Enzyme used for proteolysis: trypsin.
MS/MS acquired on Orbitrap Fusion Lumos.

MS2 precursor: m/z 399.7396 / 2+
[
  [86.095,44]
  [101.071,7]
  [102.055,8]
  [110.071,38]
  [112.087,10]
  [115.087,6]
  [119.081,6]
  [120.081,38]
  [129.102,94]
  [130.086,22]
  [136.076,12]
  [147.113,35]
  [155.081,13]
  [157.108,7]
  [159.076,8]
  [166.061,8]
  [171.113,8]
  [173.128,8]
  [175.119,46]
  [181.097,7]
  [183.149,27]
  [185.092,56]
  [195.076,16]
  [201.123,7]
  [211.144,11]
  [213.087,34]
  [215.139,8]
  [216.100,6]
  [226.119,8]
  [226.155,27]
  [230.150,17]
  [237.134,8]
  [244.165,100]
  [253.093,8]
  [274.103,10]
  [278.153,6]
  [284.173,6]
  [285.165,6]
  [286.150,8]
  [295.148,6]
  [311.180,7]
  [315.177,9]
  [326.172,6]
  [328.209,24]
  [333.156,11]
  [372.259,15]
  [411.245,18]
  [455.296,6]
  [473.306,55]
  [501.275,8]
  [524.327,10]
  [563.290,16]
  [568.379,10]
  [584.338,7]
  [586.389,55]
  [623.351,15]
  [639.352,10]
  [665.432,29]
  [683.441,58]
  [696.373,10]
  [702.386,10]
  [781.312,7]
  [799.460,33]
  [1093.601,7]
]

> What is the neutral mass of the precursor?
Applying (m/z − 1.00728) × 2 yields 797.465 Da.

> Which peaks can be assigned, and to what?
147.11 [y1], 244.17 [y2], 372.26 [y3], 473.31 [y4], 586.39 [y5], 683.44 [y6], 213.09 [b2], 326.17 [b3], 129.10 [y1-H2O], 130.09 [y1-NH3], 226.16 [y2-H2O], 455.30 [y4-H2O], 568.38 [y5-H2O], 665.43 [y6-H2O], 195.08 [b2-H2O], 185.09 [a2], 183.15 [internal-PL-CO], 211.14 [internal-PL], 215.14 [internal-LT], 230.15 [internal-TK], 86.10 [immonium L/I]

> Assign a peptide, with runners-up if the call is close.
* DPLTKPK (0.99)
Apparently also in the isolation window: TGDIVHR/2 at m/z 399.22, with 159.08 [b2], 175.12 [y1], 274.10 [b3], 411.25 [y3], 524.33 [y4], 639.35 [y5], 696.37 [y6]